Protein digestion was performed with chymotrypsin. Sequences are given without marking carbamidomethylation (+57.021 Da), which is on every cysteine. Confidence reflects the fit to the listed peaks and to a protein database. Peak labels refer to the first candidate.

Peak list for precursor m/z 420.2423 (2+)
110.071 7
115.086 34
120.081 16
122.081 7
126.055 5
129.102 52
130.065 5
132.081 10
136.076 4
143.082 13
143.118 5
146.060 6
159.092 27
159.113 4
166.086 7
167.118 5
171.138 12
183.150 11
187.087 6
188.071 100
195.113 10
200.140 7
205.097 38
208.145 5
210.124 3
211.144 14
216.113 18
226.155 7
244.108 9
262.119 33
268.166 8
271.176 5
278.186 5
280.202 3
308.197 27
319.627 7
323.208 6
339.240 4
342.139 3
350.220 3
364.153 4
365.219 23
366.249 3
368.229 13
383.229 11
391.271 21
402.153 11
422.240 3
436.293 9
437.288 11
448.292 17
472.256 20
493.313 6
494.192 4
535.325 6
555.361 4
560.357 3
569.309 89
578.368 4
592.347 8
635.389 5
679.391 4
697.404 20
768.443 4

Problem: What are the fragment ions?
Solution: y1 = 205.097 | y2 = 262.119 | y4 = 472.256 | y5 = 569.309 | y6 = 697.404 | y7 = 768.443 | b2 = 143.082 | b3 = 271.176 | b4 = 368.229 | b6 = 578.368 | b7 = 635.389 | y1-H2O = 187.087 | y2-H2O = 244.108 | b4-H2O = 350.220 | b6-H2O = 560.357 | a2 = 115.086 | int(PLG) = 268.166 | int(PPL) = 308.197 | int(KPP) = 323.208 | int(PPLG) = 365.219 | int(KPPL) = 436.293 | imm. W = 159.092

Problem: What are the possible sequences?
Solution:
1) AAKPPLGW [99%]

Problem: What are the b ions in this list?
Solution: b2, b3, b4, b6 and b7.

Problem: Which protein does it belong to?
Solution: Large ribosomal subunit protein uL15m (mrpl-15, Q9BPN6), residues 57 to 64.

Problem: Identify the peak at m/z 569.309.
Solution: The ion observed at m/z 569.309 is y5. It represents the last 5 residues (PPLGW), charge 1+.